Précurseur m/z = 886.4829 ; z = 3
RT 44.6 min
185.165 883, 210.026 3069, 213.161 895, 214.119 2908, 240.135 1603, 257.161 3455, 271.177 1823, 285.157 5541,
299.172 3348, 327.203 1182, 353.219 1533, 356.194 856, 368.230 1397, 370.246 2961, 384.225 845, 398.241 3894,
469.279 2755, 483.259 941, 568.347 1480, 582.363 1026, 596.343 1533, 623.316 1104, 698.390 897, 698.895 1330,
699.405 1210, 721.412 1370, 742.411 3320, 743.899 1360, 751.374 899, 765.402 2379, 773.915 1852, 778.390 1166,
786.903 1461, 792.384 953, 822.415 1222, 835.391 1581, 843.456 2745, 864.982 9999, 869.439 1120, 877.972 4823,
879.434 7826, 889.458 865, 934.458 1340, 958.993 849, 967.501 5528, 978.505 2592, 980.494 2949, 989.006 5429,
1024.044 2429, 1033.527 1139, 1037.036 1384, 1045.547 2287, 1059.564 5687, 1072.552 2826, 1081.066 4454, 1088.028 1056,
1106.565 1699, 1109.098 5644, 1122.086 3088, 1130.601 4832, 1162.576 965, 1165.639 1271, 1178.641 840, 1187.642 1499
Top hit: VGGAIVALPMRDTVK[+43.0058]QVGAQGYVER (0.85)
Mods: carbamylation on K15 | Molecular formula: C115H193N35O35S | Theoretical neutral mass: 2656.4119 Da | Precursor mass error: +5.6 ppm | Intensity explained: 44% | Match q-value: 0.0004 | Protein: 2-C-methyl-D-erythritol 4-phosphate cytidylyltransferase (ispD, A0A0S4KW53) | Residues whose order the peaks leave open: V1-G3, P9-K15, G21-R25
Annotation: 214.119 b3, 257.161 a4, 285.157 b4, 299.172 internal GGAI, 356.194 internal QVGA, 370.246 a5, 398.241 b5, 568.347 b7, 623.316 y5, 751.374 y6, 822.415 y7, 879.434 y8, 978.505 y9, 980.494 y17-NH3++, 989.006 y17++, 1037.036 y18-NH3++, 1045.547 y18++, 1072.552 y19-NH3++, 1081.066 y19++, 1106.565 y10, 1122.086 y20-NH3++, 1130.601 y20++

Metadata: Species of origin: Candidatus Nitrospira inopinata. Protein cleavage by trypsin. Setup: Q Exactive HF, HCD.